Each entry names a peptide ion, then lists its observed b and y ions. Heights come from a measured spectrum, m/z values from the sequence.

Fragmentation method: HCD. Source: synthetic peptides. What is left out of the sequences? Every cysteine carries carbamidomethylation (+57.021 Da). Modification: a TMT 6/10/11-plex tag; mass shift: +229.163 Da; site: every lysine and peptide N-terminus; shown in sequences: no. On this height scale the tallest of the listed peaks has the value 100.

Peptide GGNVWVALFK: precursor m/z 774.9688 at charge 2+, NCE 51
287.192	12	b_1+
344.213	23	b_2+
376.276	14	y_1+
458.256	100	b_3+
523.344	9	y_2+
557.324	47	b_4+
636.428	3	y_3+
707.465	2	y_4+
743.404	18	b_5+
842.472	6	b_6+
913.509	2	b_7+

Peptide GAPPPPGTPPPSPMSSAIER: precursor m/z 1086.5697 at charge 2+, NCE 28
175.119	3	y_1+
287.192	3	b_1+
358.229	31	b_2+
455.282	15	b_3+
552.334	2	b_4+
634.819	2	y_12++
810.906	18	y_16++
859.433	16	y_17++
890.440	1	y_8+
904.509	18	b_8+
907.959	100	y_18++
943.477	1	y_19++
1074.525	1	y_10+
1171.578	2	y_11+
1268.630	19	y_12+
1426.699	1	y_14+
1523.752	4	y_15+
1620.805	5	y_16+
1717.858	5	y_17+
1814.911	4	y_18+

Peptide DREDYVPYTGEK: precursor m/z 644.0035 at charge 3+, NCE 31
315.674	3	b_3++
332.197	3	y_4++
345.197	3	b_1+
373.188	86	b_4++
376.276	14	y_1+
413.729	1	y_5++
454.719	43	b_5++
462.255	53	y_6++
504.253	100	b_6++
505.318	8	y_2+
511.790	1	y_7++
552.780	37	b_7++
562.340	42	y_3+
634.311	46	b_8++
663.387	61	y_4+
684.835	22	b_9++
713.346	5	b_10++
745.368	8	b_4+
777.867	7	b_11++
793.407	3	y_11++
826.451	21	y_5+
908.431	13	b_5+
923.504	72	y_6+
1007.500	45	b_6+
1022.572	3	y_7+
1185.635	19	y_8+
1267.616	4	b_8+

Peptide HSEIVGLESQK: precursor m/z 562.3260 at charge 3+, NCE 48
184.118	5	b_1++
227.634	7	b_2++
292.156	25	b_3++
348.698	8	b_4++
367.229	34	b_1+
376.276	48	y_1+
426.742	2	b_6++
454.261	23	b_2+
504.334	13	y_2+
583.304	100	b_3+
591.366	25	y_3+
696.388	24	b_4+
720.409	8	y_4+
795.456	6	b_5+
852.478	10	b_6+
890.514	3	y_6+

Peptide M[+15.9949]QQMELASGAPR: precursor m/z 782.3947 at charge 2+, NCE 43
175.119	74	y_1+
272.172	100	y_2+
343.209	23	y_3+
377.206	20	b_1+
400.230	49	y_4+
487.262	40	y_5+
505.264	11	b_2+
558.299	51	y_6+
633.323	17	b_3+
671.383	89	y_7+
764.363	11	b_4+
800.426	40	y_8+
893.406	20	b_5+
931.467	37	y_9+
1059.525	26	y_10+
1187.584	29	y_11+

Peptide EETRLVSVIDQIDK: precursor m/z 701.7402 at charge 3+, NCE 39
359.213	15	b_1+
373.206	17	b_4++
376.276	100	y_1+
429.748	4	b_5++
479.282	6	b_6++
488.255	19	b_2+
491.303	47	y_2+
522.798	21	b_7++
572.332	19	b_8++
589.303	6	b_3+
604.387	22	y_3+
628.874	13	b_9++
686.388	97	b_10++
732.445	29	y_4+
745.404	3	b_4+
750.417	19	b_11++
806.959	4	b_12++
808.483	9	y_12++
847.472	16	y_5+
858.488	1	b_5+
864.472	14	b_13++
873.004	3	y_13++
957.557	2	b_6+
960.556	7	y_6+
1044.589	3	b_7+
1059.625	3	y_7+
1143.657	4	b_8+
1146.657	3	y_8+
1256.741	2	b_9+
1371.768	7	b_10+
1499.827	1	b_11+

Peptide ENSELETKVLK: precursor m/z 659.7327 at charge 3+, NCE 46
359.213	61	b_1+
376.276	76	y_1+
473.256	37	b_2+
473.347	5	y_4++
489.360	65	y_2+
523.871	12	y_5++
560.288	33	b_3+
588.428	38	y_3+
644.934	6	y_7++
689.330	100	b_4+
695.385	19	b_8++
709.455	2	y_8++
744.919	7	b_9++
752.971	3	y_9++
801.461	5	b_10++
802.414	45	b_5+
809.993	4	y_10++
931.457	54	b_6+
945.686	4	y_4+
1032.505	23	b_7+
1046.734	4	y_5+
1175.776	3	y_6+

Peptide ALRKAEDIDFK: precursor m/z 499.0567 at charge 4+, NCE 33
376.276	13	y_1+
376.582	9	b_6+++
414.924	100	b_7+++
452.619	3	b_8+++
490.961	57	b_9+++
523.344	28	y_2+
539.984	1	b_10+++
621.882	4	b_7++
638.371	12	y_3+
735.938	6	b_9++
751.455	19	y_4+

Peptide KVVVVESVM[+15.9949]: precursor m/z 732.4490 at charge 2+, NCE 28
166.053	60	y_1+
265.122	27	y_2+
352.154	13	y_3+
442.820	28	b_4++
481.196	5	y_4+
492.355	33	b_5++
556.876	60	b_6++
580.265	3	y_5+
587.428	5	b_1+
600.392	100	b_7++
649.926	46	b_8++
686.497	4	b_2+
785.565	5	b_3+
884.633	8	b_4+
983.702	9	b_5+
1112.744	11	b_6+
1199.776	7	b_7+
1298.845	3	b_8+

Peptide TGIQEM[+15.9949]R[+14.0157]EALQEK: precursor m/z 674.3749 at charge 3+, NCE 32
317.192	7	y_3++
331.218	23	b_1+
376.276	58	y_1+
388.239	9	b_2+
501.323	26	b_3+
505.318	34	y_2+
538.292	11	b_7++
558.832	20	y_7++
602.813	12	b_8++
629.382	30	b_4+
632.350	100	y_8++
633.377	62	y_3+
694.874	6	b_10++
746.461	23	y_4+
758.425	82	b_5+
760.901	5	y_10++
817.498	25	y_5+
823.424	12	b_12++
845.953	11	y_12++
905.460	6	b_6+
946.541	16	y_6+

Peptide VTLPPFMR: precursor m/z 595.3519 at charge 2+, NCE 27
175.119	70	y_1+
306.159	5	y_2+
329.239	82	b_1+
430.286	28	b_2+
543.370	100	b_3+
550.281	4	y_4+
640.423	6	b_4+
647.333	51	y_5+
760.417	9	y_6+
861.465	44	y_7+
884.544	24	b_6+

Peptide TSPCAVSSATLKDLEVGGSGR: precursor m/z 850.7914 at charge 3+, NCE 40
175.119	56	y_1+
232.140	5	y_2+
319.172	5	y_3+
331.218	54	b_1+
376.194	8	y_4+
418.250	59	b_2+
433.215	28	y_5+
532.284	51	y_6+
623.851	7	y_10++
675.333	23	b_4+
680.393	6	y_11++
730.917	7	y_12++
746.370	48	b_5+
766.436	7	y_13++
774.410	100	y_8+
809.952	4	y_14++
831.468	8	b_12++
845.439	29	b_6+
853.468	16	y_15++
888.982	29	b_13++
903.002	5	y_16++
938.521	7	y_17++
945.524	7	b_14++
1010.045	12	b_15++
1018.536	8	y_18++
1019.503	10	b_8+
1059.579	4	b_16++
1067.062	22	y_19++
1090.540	10	b_9+
1110.578	8	y_20++
1188.628	12	b_20++
1191.588	8	b_10+
1246.695	12	y_10+
1304.672	6	b_11+
1460.827	7	y_12+
1531.864	4	y_13+
1705.928	11	y_15+

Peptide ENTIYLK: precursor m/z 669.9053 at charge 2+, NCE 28
359.213	53	b_1+
376.276	73	y_1+
473.256	30	b_2+
489.360	47	y_2+
574.303	45	b_3+
652.423	100	y_3+
687.387	93	b_4+
765.507	29	y_4+
850.451	44	b_5+
866.555	19	y_5+
963.535	36	b_6+
980.598	40	y_6+